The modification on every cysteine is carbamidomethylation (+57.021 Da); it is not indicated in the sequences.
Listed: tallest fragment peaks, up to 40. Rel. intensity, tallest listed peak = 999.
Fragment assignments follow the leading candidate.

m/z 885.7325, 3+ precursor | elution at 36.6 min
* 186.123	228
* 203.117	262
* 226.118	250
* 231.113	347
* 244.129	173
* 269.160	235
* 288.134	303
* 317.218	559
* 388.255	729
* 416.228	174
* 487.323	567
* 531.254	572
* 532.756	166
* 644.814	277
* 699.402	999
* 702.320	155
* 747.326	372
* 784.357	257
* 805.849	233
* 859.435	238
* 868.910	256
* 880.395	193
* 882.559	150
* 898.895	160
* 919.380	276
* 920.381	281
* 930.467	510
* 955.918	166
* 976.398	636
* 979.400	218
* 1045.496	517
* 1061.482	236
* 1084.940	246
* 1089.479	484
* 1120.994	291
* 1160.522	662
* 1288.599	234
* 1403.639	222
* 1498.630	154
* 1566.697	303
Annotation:
mz,ion
317.218,y3 +GLK
388.255,y4 +A
487.323,y5 +V
699.402,y7 +PD
859.435,y8 +C
930.467,y9 +A
1045.496,y10 +D
1160.522,y11 +D
1288.599,y12 +K
644.814,y12²⁺
1403.639,y13 +D
702.320,y13²⁺
1566.697,y14 +Y
868.910,y16²⁺ +GI
231.113,b2 +(+26.02)-FG
288.134,b3 +G
416.228,b4 +K
531.254,b5 +D
747.326,b7 +TD
919.380,b9 +GD
976.398,b10 +G
1089.479,b11 +I
805.849,b15²⁺
898.895,b17²⁺ +DA
1084.940,b20²⁺ +CPD
203.117,a2
1061.482,a11
186.123,internal GK
244.129,internal KD
920.381,b9 13C
ID: (+26.02)-FGGKDTDGDGIYDKDDACPDVAGLK
How sure: 0.90
Calculated mass: 2654.1806 Da; Explained intensity: 84%; Backbone bonds with an ion: 18 of 24; Organism: Flavobacterium johnsoniae; Neutral mass: 2654.176 Da

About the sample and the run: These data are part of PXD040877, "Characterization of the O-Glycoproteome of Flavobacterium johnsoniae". The sample analysed here came from Flavobacterium johnsoniae UW101. Sample details: strain: UW101; extract: SDS-PAGE gel bands, trypsin digest. Proteolysis was carried out with trypsin. Measurements were performed with Orbitrap Fusion Lumos as the instrument.